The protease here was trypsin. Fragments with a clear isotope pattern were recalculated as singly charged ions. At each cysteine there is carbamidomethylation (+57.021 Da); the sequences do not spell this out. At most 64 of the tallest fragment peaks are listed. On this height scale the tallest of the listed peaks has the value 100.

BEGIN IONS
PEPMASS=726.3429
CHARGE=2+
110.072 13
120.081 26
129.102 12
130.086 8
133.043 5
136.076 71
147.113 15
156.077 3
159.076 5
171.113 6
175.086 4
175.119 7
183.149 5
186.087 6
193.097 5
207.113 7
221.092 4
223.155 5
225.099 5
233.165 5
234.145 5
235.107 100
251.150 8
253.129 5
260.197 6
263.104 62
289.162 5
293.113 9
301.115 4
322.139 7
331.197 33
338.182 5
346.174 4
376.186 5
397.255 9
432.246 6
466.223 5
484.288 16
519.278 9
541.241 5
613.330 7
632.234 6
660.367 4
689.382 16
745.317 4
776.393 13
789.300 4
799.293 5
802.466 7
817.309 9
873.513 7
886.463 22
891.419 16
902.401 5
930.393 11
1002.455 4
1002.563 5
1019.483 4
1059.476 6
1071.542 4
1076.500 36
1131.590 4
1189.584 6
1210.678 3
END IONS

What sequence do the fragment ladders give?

Precursor: m/z 726.3429; charge: 2+; neutral mass: 1450.671 Da.

The y ladder begins at 19.018 (water plus a proton) and is read from the C-terminus:
y1 147.113: +128.095 = K
y2 260.197: +113.084 = L/I
y3 397.255: +137.058 = H
y4 484.288: +87.033 = S
y5 613.330: +129.042 = E
y6 776.393: +163.063 = Y
y7 891.419: +115.026 = D
y8 1019.483: +128.064 = Q
y9 1076.500: +57.017 = G
y10 1189.584: +113.084 = L/I
From: last y ion; to: whole peptide (MH+); difference: 262.09 = a mass that would fit D + F, or M + M

b series, read from the N-terminus, starting from a proton (1.007):
b2 263.104: +262.097 = a mass that would fit D + F, or M + M
b3 376.186: +113.082 = L/I

What the steps support is <262.097>LGQDYESHLK; they leave the rest open. Mass does not tell L from I, so L stands for either.

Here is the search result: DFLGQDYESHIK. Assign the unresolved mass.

262.097: DF, 262.095 by calculation
Whole peptide: calculated 1450.673 Da, measured 1450.671.

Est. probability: 0.99
Peak labels: H immonium at 110.072, F immonium at 120.081, y1-H2O at 129.102, y1-NH3 at 130.086, Y immonium at 136.076, y1 at 147.113, int LG at 171.113, int GQ at 186.087, int HI-CO at 223.155, int SH at 225.099, a2 at 235.107, int HI at 251.150, y2 at 260.197, b2 at 263.104, int YE at 293.113, int GQD at 301.115, int SHI at 338.182, b3 at 376.186, y3 at 397.255, y4 at 484.288, y5 at 613.330, y6 at 776.393, y7 at 891.419, y8-NH3 at 1002.455, y8 at 1019.483, y9-NH3 at 1059.476, y9 at 1076.500, y10 at 1189.584